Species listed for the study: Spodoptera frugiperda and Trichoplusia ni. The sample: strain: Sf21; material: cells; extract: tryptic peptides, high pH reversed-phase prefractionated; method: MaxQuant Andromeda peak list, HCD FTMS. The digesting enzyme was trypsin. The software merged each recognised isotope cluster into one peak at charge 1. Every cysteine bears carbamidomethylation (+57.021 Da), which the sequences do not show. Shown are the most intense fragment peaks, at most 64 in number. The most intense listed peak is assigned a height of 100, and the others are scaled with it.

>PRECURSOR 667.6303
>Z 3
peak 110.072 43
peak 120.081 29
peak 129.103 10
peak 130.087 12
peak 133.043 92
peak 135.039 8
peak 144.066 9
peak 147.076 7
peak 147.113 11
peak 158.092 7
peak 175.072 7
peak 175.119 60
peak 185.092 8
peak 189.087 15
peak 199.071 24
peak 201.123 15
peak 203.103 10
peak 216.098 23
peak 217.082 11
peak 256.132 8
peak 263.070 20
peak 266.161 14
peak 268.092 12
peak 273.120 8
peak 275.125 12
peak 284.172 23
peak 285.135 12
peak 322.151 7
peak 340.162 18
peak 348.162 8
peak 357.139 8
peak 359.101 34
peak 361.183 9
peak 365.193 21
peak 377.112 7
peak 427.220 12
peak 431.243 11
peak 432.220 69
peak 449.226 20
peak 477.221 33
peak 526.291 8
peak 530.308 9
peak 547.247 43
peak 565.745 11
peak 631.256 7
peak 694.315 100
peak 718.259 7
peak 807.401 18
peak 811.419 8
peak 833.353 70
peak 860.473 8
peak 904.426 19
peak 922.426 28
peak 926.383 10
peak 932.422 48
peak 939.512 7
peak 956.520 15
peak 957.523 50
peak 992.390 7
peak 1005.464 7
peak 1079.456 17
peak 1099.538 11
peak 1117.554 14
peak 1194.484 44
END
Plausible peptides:
1) TTHHPSGDVM(ox)DIFDAADR	99%
Precursor error: -0.2 ppm
Matched intensity: 57%
Backbone bonds with an ion: 12 of 17
Observed mass: 1999.869 Da
Order taken from the database: P5-D8, A16-D17
Fragment assignments: y1 (175.119); y3 (361.183); y4 (432.220); y5 (547.247); y6 (694.315); y7 (807.401); y8 (922.426); b2 (203.103); b3 (340.162); b4 (477.221); b8 (833.353); b9 (932.422); b10 (1079.456); b11 (1194.484); y1-NH3 (158.092); y2-NH3 (273.120); y9-CH4SO (1005.464); b2-H2O (185.092); b3-H2O (322.151); a4 (449.226); a9 (904.426); int(M(ox)D) (263.070); int(HH) (275.125); int(PSGD) (357.139); imm(H) (110.072); imm(F) (120.081)